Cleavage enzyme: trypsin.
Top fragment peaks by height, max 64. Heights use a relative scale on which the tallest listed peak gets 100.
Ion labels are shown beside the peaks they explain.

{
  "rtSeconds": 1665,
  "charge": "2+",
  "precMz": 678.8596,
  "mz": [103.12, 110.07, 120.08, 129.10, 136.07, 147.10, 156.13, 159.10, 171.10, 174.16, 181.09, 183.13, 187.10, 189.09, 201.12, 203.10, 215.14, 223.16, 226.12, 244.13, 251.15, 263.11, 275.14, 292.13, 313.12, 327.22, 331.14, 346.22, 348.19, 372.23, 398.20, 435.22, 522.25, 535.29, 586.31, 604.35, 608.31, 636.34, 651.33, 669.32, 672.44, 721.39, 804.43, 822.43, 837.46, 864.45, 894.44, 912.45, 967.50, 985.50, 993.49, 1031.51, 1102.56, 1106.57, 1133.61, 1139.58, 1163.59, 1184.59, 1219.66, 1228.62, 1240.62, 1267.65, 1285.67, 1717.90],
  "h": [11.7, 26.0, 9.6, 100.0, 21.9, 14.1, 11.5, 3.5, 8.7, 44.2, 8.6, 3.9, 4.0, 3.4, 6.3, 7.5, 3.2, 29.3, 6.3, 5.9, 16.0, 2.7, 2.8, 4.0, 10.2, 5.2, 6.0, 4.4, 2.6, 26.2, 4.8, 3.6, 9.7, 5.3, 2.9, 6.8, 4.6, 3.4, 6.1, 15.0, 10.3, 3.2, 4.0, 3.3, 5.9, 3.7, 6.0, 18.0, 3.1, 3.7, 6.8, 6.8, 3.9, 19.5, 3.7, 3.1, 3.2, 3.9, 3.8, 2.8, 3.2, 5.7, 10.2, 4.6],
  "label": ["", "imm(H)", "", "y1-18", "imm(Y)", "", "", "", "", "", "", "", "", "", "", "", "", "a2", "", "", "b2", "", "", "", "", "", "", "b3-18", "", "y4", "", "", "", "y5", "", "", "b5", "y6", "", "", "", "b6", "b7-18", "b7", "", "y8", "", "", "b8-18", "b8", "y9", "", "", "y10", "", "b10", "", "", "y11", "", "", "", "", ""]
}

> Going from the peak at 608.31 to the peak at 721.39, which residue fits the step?
The gap is 113.08, which matches leucine or isoleucine (L/I), residue mass 113.08.

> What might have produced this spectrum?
{"HILEDITYPGAK": "near certain"}
Probable second peptide in the scan: ESNIELFSSNSK [z=2] - y3 348.19, y4 435.22, y5 522.25, y6 669.32